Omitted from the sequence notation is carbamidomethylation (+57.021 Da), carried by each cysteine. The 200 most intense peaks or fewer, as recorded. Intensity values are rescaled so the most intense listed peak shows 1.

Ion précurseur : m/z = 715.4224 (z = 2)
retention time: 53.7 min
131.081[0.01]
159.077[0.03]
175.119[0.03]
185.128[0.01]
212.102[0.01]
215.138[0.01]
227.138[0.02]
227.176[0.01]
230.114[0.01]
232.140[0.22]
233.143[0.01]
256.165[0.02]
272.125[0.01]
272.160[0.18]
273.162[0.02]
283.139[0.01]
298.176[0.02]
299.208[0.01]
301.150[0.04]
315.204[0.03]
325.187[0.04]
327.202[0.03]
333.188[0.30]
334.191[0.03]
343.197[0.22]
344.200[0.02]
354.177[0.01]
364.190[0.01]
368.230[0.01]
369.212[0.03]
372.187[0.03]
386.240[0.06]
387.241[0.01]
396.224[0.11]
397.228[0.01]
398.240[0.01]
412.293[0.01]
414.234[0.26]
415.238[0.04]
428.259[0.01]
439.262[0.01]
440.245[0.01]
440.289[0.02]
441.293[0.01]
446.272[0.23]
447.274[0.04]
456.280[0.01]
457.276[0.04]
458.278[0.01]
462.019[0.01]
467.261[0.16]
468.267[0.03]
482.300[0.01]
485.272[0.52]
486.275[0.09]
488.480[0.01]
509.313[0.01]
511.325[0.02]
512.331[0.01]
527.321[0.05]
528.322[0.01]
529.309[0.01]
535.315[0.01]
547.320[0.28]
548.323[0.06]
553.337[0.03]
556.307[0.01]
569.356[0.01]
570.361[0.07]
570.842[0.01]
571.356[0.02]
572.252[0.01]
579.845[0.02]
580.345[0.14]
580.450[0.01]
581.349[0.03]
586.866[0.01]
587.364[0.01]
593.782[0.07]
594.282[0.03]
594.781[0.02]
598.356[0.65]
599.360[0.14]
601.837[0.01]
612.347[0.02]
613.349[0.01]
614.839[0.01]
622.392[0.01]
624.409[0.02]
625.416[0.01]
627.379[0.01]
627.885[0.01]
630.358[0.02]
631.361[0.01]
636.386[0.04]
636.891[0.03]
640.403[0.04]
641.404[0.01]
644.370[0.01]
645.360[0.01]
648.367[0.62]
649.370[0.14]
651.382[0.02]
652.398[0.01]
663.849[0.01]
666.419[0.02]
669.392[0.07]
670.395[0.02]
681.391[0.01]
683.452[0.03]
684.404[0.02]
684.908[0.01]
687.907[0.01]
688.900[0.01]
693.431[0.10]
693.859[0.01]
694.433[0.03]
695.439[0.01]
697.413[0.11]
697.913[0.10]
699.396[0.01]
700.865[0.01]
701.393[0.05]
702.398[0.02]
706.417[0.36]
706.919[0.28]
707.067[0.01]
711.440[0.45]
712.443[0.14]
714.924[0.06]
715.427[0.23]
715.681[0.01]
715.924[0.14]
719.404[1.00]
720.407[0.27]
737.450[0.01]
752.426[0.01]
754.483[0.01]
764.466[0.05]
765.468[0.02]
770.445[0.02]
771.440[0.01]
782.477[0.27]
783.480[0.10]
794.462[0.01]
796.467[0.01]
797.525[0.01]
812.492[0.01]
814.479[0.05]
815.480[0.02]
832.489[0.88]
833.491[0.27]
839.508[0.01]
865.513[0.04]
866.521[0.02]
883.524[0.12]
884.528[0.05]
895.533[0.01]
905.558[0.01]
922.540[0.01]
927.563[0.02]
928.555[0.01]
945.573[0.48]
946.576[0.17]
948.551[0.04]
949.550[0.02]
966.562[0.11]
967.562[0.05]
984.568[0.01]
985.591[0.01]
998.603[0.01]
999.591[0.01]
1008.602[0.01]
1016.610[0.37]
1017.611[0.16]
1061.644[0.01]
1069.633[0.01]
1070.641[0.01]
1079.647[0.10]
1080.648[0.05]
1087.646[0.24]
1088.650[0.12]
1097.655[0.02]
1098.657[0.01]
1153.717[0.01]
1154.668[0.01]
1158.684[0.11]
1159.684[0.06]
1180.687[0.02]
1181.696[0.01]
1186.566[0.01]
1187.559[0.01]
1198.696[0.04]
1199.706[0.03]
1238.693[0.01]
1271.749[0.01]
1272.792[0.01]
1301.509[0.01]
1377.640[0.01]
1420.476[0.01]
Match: SALAAAILATTLTGR (confidence 99%)
Matched intensity: 87% | Bonds covered: 13 of 14 | Precursor neutral mass: 1428.830 Da | Residues whose order the peaks leave open: S1-A2
Labelled peaks:
131.081: a2
159.077: b2
175.119: y1
185.128: int AL
215.138: int TL
227.176: int IL
232.140: y2
233.143: y2 iso1
256.165: int ALA
272.160: b3
273.162: b3 iso1
315.204: a4
325.187: b4-H2O
327.202: int ALAA
333.188: y3
334.191: y3 iso1
343.197: b4
344.200: b4 iso1
386.240: a5
387.241: a5 iso1
396.224: b5-H2O
397.228: b5-H2O iso1
414.234: b5
415.238: b5 iso1
428.259: y4-H2O
446.272: y4
447.274: y4 iso1
457.276: a6
458.278: a6 iso1
467.261: b6-H2O
468.267: b6-H2O iso1
485.272: b6
486.275: b6 iso1
529.309: y5-H2O
547.320: y5
548.323: y5 iso1
570.361: a7
570.842: y12-H2O^2
579.845: y12^2
580.345: b7-H2O
581.349: b7-H2O iso1
598.356: b7
599.360: b7 iso1
627.379: y13-H2O^2
627.885: y13-H2O^2 iso1
630.358: y6-H2O
631.361: y6-H2O iso1
636.386: y13^2
636.891: y13^2 iso1
648.367: y6
649.370: y6 iso1
693.431: b8-H2O
694.433: b8-H2O iso1
695.439: b8-H2O iso2
701.393: y7-H2O
702.398: y7-H2O iso1
706.417: p-H2O^2
706.919: p-H2O^2 iso1
711.440: b8
712.443: b8 iso1
719.404: y7
720.407: y7 iso1
754.483: a9
764.466: b9-H2O
765.468: b9-H2O iso1
782.477: b9
783.480: b9 iso1
814.479: y8-H2O
815.480: y8-H2O iso1
832.489: y8
833.491: y8 iso1
865.513: b10-H2O
866.521: b10-H2O iso1
883.524: b10
884.528: b10 iso1
927.563: y9-H2O
945.573: y9
946.576: y9 iso1
966.562: b11-H2O
967.562: b11-H2O iso1
984.568: b11
998.603: y10-H2O
999.591: y10-NH3
1016.610: y10
1017.611: y10 iso1
1069.633: y11-H2O
1070.641: y11-H2O iso1
1079.647: b12-H2O
1080.648: b12-H2O iso1
1087.646: y11
1088.650: y11 iso1
1097.655: b12
1098.657: b12 iso1
1158.684: y12
1159.684: y12 iso1
1180.687: b13-H2O
1181.696: b13-H2O iso1
1198.696: b13
1199.706: b13 iso1

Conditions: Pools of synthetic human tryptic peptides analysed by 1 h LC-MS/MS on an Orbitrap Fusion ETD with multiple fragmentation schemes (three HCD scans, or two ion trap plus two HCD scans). Experimental condition: run type: standard. The data were collected using HCD fragmentation. Source: synthetic peptides.